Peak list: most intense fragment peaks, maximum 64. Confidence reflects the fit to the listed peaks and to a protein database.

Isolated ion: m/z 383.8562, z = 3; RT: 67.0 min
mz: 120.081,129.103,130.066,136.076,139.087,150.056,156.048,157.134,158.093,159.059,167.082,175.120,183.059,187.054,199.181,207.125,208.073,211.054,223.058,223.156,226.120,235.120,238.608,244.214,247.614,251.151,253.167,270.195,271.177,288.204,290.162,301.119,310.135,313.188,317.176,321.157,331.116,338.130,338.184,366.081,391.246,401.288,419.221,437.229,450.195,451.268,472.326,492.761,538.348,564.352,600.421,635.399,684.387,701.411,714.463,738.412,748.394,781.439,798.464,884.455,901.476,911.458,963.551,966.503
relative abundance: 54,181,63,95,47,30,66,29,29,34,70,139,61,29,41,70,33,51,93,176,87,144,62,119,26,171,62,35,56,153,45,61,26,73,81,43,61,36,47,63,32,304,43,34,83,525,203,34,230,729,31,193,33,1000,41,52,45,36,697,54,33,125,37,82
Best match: TM[+15.9949]CPHILRY - very strong
Molecular formula: C50H80N14O13S2
Error: -0.3 ppm
Intensity explained: 48%
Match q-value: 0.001
Species: Homo sapiens
Marked peaks: 136.076 is imm(Y), 207.125 is int(PH-CO), 235.120 is int(PH), 270.195 is int(LR), 321.157 is y2-NH3, 338.130 is int(CPH), 338.184 is y2, 451.268 is y3, 564.352 is y4, 684.387 is y5-NH3, 701.411 is y5, 781.439 is y6-NH3, 798.464 is y6, 884.455 is y7-NH3, 901.476 is y7
Probable second peptide in the scan: HLWNKALLR/3 at m/z 384.23, with 175.120 is y1, 251.151 is b2, 288.204 is y2, 401.288 is y3, 437.229 is b3, 472.326 is y4, 600.421 is y5, 714.463 is y6

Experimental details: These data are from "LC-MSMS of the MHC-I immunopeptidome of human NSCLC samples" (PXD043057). The sample originates from Homo sapiens. Sample conditions: material: lung tumor tissue; clinical group: non-small cell lung carcinoma; extract: MHC class I immunoprecipitation (W6/32), eluted peptides. The workflow contained no protease digestion step. Analysis was carried out on orbitrap.